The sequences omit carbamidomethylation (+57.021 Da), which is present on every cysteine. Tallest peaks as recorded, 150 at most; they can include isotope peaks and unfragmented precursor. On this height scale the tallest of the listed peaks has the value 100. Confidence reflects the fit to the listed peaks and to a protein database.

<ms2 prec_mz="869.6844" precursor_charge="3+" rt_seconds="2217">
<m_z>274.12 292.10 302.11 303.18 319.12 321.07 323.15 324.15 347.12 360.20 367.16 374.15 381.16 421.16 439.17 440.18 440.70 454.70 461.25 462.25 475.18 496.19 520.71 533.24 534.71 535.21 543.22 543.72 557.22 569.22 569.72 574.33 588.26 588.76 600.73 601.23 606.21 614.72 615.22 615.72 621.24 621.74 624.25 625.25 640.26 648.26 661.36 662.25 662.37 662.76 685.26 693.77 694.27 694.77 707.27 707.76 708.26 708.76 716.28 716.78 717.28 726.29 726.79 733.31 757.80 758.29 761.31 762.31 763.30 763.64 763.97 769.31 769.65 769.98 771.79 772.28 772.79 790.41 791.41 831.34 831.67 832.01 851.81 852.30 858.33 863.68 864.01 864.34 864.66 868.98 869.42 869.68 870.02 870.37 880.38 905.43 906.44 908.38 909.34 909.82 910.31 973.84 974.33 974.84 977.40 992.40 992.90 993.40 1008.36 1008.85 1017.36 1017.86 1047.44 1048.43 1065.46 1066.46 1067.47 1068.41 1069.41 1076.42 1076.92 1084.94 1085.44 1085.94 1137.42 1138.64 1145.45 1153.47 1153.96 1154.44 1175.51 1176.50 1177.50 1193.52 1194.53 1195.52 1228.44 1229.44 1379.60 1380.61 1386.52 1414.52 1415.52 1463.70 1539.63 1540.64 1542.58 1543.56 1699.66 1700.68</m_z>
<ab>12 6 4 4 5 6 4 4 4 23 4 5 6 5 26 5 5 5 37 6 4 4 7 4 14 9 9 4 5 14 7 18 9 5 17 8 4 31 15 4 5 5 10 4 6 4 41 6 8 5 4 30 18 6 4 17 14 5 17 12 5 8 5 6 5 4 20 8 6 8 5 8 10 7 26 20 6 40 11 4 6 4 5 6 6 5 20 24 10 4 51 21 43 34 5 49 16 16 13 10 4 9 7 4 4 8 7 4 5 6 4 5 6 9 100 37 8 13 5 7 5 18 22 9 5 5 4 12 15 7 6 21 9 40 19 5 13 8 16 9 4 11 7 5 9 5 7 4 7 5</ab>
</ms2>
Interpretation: DWHGQHFCCWQCDESLTGQR
Confidence in the match: confident
Explained intensity: 69%
Bonds covered: 18 of 19
Observed mass: 2606.031 Da
Order not fixed by the main ion series: Q19-R20
Annotation: 274.12 [a2], 302.11 [b2], 303.18 [y2], 319.12 [int(CW-28)], 321.07 [int(CC)], 323.15 [int(HGQ)], 324.15 [int(WH)], 347.12 [int(CW)], 360.20 [y3], 381.16 [b6(2+)], 421.16 [b3-18], 439.17 [b3], 440.18 [b3 13C], 454.70 [b7(2+)], 461.25 [y4], 462.25 [y4 13C], 475.18 [int(CWQ)], 496.19 [b4], 533.24 [y9(2+)], 534.71 [b8(2+)], 535.21 [b8(2+) 13C], 574.33 [y5], 588.26 [y10-18(2+)], 588.76 [y10-18(2+) 13C], 606.21 [b9-17(2+)], 614.72 [b9(2+)], 615.22 [b9(2+) 13C], 615.72 [b9(2+) 13C2], 624.25 [b5], 625.25 [b5 13C], 661.36 [y6], 662.37 [y6 13C], 707.76 [b10(2+)], 708.26 [b10(2+) 13C], 708.76 [b10(2+) 13C2], 733.31 [a6], 761.31 [b6], 762.31 [b6 13C], 769.31 [y18(3+)], 769.65 [y18(3+) 13C], 769.98 [y18(3+) 13C2], 771.79 [b11(2+)], 790.41 [y7], 791.41 [y7 13C], 831.34 [y19(3+)], 831.67 [y19(3+) 13C], 832.01 [y19(3+) 13C2], 851.81 [b12(2+)], 863.68 [precursor-18(3+)], 864.01 [precursor-17(3+)], 864.34 [precursor-17(3+) 13C], 869.68 [precursor(3+)], 880.38 [a7], 905.43 [y8], 906.44 [y8 13C], 908.38 [b7], 973.84 [b14(2+)], 992.40 [y15(2+)], 992.90 [y15(2+) 13C], 993.40 [y15(2+) 13C2], 1008.36 [b15-18(2+)], 1008.85 [b15-18(2+) 13C], 1017.36 [b15(2+)], 1017.86 [b15(2+) 13C], 1047.44 [y9-18], 1048.43 [y9-17], 1065.46 [y9], 1066.46 [y9 13C], 1067.47 [y9 13C2], 1068.41 [b8], 1069.41 [b8 13C], 1076.42 [y17-17(2+)], 1076.92 [y17-17(2+) 13C], 1084.94 [y17(2+)], 1085.44 [y17(2+) 13C], 1085.94 [y17(2+) 13C2], 1153.47 [y18(2+)], 1175.51 [y10-18], 1176.50 [y10-17], 1177.50 [y10-17 13C], 1193.52 [y10], 1194.53 [y10 13C], 1228.44 [b9], 1229.44 [b9 13C], 1379.60 [y11], 1380.61 [y11 13C], 1414.52 [b10], 1415.52 [b10 13C], 1539.63 [y12], 1540.64 [y12 13C], 1542.58 [b11], 1699.66 [y13]

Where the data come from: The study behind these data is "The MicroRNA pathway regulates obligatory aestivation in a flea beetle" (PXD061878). Sample organism: Psylliodes chrysocephalus. The study asks whether the microRNA pathway regulates obligatory summer dormancy (aestivation) in the cabbage stem flea beetle. Female adults fed dsRNA against Dicer-1 and Drosha, or control dsRNA against GFP, were sampled before aestivation (5 days) and during aestivation (15 days), with controls also at 30 days. Whole-body proteomes were compared by label-free quantification. Experimental condition: material: whole body, adult females (pool of 4). Protein digestion was performed with trypsin. Instrument: Q Exactive (fragmentation by HCD).